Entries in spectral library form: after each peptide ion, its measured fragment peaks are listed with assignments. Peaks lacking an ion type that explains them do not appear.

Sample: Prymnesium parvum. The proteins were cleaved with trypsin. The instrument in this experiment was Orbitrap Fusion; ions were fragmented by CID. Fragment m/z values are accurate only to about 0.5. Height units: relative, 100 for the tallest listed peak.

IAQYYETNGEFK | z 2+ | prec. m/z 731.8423
313.19 16 b3
476.26 12 b4
480.28 12 y4
639.29 18 b5
639.78 20 y10 2+
695.39 32 y6
696.26 9 y6 13C
722.80 100 precursor-H2O 2+
824.41 27 y7
987.52 47 y8
1150.40 35 y9
1169.51 9 b10
Estimated confidence: 99%

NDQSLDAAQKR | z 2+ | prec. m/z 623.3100
229.94 21 b2
303.17 24 y2
330.07 14 a3
358.14 13 b3
427.14 18 b4-H2O
431.22 49 y3
502.31 21 y4
508.78 53 y9 2+
573.32 93 y5
574.19 22 y5 13C
614.78 100 precursor-H2O 2+
673.21 24 b6
688.35 30 y6
801.45 29 y7
888.51 50 y8
889.58 23 y8 13C
Estimated confidence: 99%

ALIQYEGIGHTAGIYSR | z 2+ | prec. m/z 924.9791
398.18 15 a4
425.24 20 y3
561.48 12 a5
566.21 10 y11 2+
589.45 16 b5
595.25 24 y5
666.17 19 y6
718.33 13 b6
747.53 10 a7
767.28 42 y7
904.53 33 y8
916.02 69 precursor-H2O 2+
928.54 15 b9-NH3
961.54 100 y9
1074.46 10 y10
1082.43 12 b10
1131.72 40 y11
1183.69 14 b11
1260.63 35 y12
1423.75 25 y13
1424.69 36 b14
Estimated confidence: 99%

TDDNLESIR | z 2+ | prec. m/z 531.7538
175.10 16 y1
189.09 6 a2
217.12 29 b2
288.22 11 y2
304.14 6 a3
332.14 10 b3
375.25 69 y3
429.10 10 b4-NH3
446.21 14 b4
486.30 3 y4-H2O
504.30 100 y4
522.68 62 precursor-H2O 2+
541.20 7 b5-H2O
542.17 19 b5-NH3
559.21 33 b5
617.35 30 y5
670.37 6 b6-H2O
671.28 15 b6-NH3
688.32 18 b6
731.45 22 y6
758.24 5 b7-NH3
829.35 4 y7-NH3
846.48 69 y7
870.39 4 b8-H2O
871.44 4 b8-NH3
888.40 6 b8
961.46 5 y8
Estimated confidence: 99%